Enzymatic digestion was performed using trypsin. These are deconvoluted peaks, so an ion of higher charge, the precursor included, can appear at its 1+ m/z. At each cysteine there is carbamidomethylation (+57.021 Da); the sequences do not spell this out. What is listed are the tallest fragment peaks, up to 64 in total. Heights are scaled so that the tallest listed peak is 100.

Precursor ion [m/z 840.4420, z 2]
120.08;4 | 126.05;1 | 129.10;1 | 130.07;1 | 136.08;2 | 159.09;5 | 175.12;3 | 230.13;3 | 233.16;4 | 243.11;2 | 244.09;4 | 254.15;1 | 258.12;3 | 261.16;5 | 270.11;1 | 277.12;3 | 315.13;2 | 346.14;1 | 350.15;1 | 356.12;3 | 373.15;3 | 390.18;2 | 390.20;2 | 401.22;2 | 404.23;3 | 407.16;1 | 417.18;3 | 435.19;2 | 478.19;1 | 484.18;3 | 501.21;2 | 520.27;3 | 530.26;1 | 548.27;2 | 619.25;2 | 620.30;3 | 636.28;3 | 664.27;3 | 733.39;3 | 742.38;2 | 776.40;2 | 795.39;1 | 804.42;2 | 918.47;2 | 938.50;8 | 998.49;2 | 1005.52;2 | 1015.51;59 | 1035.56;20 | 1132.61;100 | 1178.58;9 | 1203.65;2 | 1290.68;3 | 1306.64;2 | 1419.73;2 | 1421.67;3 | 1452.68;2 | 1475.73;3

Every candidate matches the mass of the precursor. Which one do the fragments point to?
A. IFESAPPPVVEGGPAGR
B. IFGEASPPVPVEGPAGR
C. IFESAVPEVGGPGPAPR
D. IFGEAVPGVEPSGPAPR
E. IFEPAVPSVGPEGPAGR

Best fit: A
Matches (b and y ions) = 11 for A, 3 for B, 9 for C, 3 for D and 5 for E.

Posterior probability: 0.99
Fragment assignments:
* 1132.61 = y12
* 1035.56 = y11
* 938.50 = b9
* 261.16 = b2
* 233.16 = a2
* 244.09 = int EGG
* 120.08 = imm F
* 277.12 = int FE
* 1290.68 = y14
* 520.27 = a5
* 175.12 = y1
* 1203.65 = y13
* 435.19 = int FESA
* 1419.73 = y15
* 548.27 = b5
* 742.38 = b7
* 390.20 = b3
* 530.26 = b5-18